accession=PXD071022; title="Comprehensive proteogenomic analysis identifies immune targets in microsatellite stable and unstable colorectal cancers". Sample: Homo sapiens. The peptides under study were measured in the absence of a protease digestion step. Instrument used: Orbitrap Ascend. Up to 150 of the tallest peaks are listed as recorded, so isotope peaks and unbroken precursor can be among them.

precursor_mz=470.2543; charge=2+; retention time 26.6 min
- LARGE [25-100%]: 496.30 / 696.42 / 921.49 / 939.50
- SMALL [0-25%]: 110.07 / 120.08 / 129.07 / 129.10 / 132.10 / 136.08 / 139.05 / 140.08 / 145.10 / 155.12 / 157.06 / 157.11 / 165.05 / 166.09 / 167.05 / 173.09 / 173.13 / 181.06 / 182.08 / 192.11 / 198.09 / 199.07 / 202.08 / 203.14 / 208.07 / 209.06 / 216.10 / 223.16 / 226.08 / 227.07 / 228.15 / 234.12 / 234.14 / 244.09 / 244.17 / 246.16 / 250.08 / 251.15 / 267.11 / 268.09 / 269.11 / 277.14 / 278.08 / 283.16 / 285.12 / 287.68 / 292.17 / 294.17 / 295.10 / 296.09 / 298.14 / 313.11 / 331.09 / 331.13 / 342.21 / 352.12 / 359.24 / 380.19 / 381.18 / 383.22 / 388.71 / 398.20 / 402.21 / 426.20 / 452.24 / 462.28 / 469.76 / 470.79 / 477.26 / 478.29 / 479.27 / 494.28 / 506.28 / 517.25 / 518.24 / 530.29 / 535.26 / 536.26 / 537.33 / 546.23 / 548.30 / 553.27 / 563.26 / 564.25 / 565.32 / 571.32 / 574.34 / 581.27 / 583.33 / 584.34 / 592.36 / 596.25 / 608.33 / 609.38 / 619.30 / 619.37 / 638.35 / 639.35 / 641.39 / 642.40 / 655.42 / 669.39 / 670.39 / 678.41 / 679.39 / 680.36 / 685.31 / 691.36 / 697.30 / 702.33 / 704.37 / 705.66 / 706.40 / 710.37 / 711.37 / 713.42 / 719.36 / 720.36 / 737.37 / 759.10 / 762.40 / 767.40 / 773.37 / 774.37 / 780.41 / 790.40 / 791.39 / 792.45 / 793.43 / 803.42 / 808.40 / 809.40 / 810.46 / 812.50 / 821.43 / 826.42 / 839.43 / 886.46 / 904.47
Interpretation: ENSLHRAL (99%)
PTMs: none
Molecular formula: C39H66N14O13
Calculated monoisotopic mass: 938.4934 Da
Backbone bonds with an ion: 7 of 7
Peak identities:
110.07 → H immonium
132.10 → y1
202.08 → int. NS
203.14 → y2
216.10 → a2
223.16 → int. LH-CO
226.08 → b2-H2O
227.07 → b2-NH3
228.15 → int. RA
244.09 → b2
251.15 → int. LH
294.17 → int. HR
313.11 → b3-H2O
331.13 → b3
342.21 → y3-NH3
359.24 → y3
426.20 → b4-H2O
478.29 → y4-H2O
479.27 → y4-NH3
494.28 → int. SLHR
496.30 → y4
553.27 → a5
563.26 → b5-H2O
564.25 → b5-NH3
581.27 → b5
592.36 → y5-NH3
609.38 → y5
678.41 → y6-H2O
679.39 → y6-NH3
696.42 → y6
719.36 → b6-H2O
737.37 → b6
780.41 → a7
790.40 → b7-H2O
791.39 → b7-NH3
792.45 → y7-H2O
793.43 → y7-NH3
808.40 → b7
809.40 → b7 isotope
810.46 → y7
939.50 → prec